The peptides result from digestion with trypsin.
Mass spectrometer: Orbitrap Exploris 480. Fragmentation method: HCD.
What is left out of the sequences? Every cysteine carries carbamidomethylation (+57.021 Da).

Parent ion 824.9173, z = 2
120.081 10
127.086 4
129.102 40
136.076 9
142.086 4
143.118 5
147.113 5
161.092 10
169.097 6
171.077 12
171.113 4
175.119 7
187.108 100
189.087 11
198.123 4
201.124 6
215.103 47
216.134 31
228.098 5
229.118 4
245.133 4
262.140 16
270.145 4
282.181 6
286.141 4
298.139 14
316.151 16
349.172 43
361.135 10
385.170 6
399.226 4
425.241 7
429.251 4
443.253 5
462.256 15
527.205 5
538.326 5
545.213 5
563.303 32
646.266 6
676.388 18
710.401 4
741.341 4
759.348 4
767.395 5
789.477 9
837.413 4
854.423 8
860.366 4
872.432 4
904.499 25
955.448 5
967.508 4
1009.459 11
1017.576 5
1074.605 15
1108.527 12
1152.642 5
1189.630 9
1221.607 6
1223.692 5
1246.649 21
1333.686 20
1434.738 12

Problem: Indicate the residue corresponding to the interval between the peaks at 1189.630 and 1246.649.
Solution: Difference 57.019, in line with glycine (G) (residue mass 57.021).

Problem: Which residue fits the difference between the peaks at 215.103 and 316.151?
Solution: Subtraction gives 101.048, which matches the residue mass of threonine (T) (101.048).

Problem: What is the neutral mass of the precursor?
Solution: 1647.820 Da, calculated as (m/z − 1.00728) × 2.

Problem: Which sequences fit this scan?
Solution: DVTSGDGIDILTISKD, very high

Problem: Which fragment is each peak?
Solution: 143.118 int(GI-CO), 161.092 int(TS-CO), 171.077 int(TS-H2O), 171.113 int(GI), 187.108 a2, 189.087 int(TS), 198.123 int(SK-H2O), 201.124 int(VT), 215.103 b2, 216.134 int(SK), 229.118 int(ID), 262.140 y2, 286.141 int(DGI), 298.139 b3-H2O, 316.151 b3, 349.172 y3, 361.135 int(TSGD), 385.170 b4-H2O, 399.226 int(GIDI), 443.253 int(DILT), 462.256 y4, 563.303 y5, 676.388 y6, 789.477 y7, 860.366 b9, 904.499 y8, 1017.576 y9, 1074.605 y10, 1189.630 y11, 1246.649 y12, 1333.686 y13, 1434.738 y14

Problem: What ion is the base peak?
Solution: m/z: 187.108 | Ion: a2 | Description: the first 2 residues (DV), charge 1+, minus CO

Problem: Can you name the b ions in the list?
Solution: b2, b3 and b9.

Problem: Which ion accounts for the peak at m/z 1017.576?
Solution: The identity of the m/z 1017.576 peak is y9: the last 9 residues (IDILTISKD), charge 1+.